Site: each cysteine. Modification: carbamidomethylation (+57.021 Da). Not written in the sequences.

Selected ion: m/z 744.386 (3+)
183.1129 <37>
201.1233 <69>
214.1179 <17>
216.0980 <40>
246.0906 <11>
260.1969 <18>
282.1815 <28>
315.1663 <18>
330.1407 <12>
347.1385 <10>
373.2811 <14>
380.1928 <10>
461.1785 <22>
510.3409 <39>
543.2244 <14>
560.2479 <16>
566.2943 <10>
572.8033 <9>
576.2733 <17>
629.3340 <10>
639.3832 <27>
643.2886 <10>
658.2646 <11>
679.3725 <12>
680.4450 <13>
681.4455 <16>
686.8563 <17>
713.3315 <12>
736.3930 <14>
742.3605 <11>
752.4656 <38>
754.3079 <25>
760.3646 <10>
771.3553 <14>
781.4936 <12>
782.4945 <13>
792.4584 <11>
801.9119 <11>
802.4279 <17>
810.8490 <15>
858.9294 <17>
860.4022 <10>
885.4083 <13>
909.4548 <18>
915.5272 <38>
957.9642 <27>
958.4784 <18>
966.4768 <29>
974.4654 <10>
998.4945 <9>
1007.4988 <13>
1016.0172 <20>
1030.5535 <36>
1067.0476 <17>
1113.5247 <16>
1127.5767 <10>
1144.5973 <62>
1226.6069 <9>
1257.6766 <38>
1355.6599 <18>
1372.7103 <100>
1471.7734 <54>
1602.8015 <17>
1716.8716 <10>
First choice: VTVNTNMVDLNDYLQ[Deamidated]HILK
Reliability: 0.99
Formula: C98H159N25O32S
Share of listed intensity explained: 74%
Source protein: Coatomer subunit beta (COPB1, P53618)
Taxon: Homo sapiens
Precursor neutral mass: 2230.136 Da
Order not fixed by the main ion series: V1-T2, L18-K19
Assigned peaks:
183.1129  b2-H2O
201.1233  b2
214.1179  internal-VN
216.0980  internal-NT
246.0906  internal-NM
260.1969  y2
282.1815  b3-H2O
315.1663  internal-TVN
330.1407  internal-NTN
347.1385  internal-TNM
373.2811  y3
380.1928  internal-LQ[Deamidated]H
461.1785  internal-NTNM
510.3409  y4
572.8033  y9 2+
629.3340  b6
639.3832  y5
686.8563  y11 2+
736.3930  y12 2+
742.3605  b7-H2O
752.4656  y6
760.3646  b7
801.9119  y13 2+
858.9294  y14 2+
909.4548  y15 2+
915.5272  y7
957.9642  y16-NH3 2+
966.4768  y16 2+
974.4654  b9
1007.4988  y17-NH3 2+
1016.0172  y17 2+
1030.5535  y8
1127.5767  y9-NH3
1144.5973  y9
1257.6766  y10
1372.7103  y11
1471.7734  y12
1602.8015  y13
1716.8716  y14

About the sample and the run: Sample from Homo sapiens. The sample: run type: fraction series; material: cell lysate tryptic digest; method: 2D SCX-RP UHPLC-MS/MS, long gradients; fraction: SCX 50 mM salt step. Digestion: trypsin. Fragmentation technique: HCD.